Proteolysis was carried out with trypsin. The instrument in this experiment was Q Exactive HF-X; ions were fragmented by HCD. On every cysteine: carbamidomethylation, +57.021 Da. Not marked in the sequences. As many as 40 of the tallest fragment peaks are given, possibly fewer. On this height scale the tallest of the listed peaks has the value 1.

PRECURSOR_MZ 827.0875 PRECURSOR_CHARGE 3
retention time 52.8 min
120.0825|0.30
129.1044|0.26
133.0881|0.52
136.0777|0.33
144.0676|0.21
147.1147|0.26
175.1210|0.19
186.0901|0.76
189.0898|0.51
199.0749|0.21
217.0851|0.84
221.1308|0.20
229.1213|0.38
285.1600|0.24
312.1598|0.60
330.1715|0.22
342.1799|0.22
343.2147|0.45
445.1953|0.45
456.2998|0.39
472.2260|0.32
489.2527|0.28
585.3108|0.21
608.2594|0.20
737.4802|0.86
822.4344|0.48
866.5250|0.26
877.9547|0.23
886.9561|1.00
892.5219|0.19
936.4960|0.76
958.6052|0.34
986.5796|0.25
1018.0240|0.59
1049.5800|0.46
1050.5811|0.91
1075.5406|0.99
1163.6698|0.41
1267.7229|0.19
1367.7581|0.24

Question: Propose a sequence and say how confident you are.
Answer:
1. DTIDYVENFDGSEKEPAILPAR (high)

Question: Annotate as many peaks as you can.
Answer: 175.1210 y1; 343.2147 y3; 456.2998 y4; 737.4802 y7; 866.5250 y8; 1267.7229 y12; 822.4344 y15++; 886.9561 y16++; 936.4960 y17++; 1018.0240 y18++; 1075.5406 y19++; 217.0851 b2; 330.1715 b3; 445.1953 b4; 608.2594 b5; 877.9547 y16-H2O++; 199.0749 b2-H2O; 312.1598 b3-H2O; 189.0898 a2; 229.1213 internal-ID; 120.0825 Imm-F; 136.0777 Imm-Y

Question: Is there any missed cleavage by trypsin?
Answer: 1, namely after K14.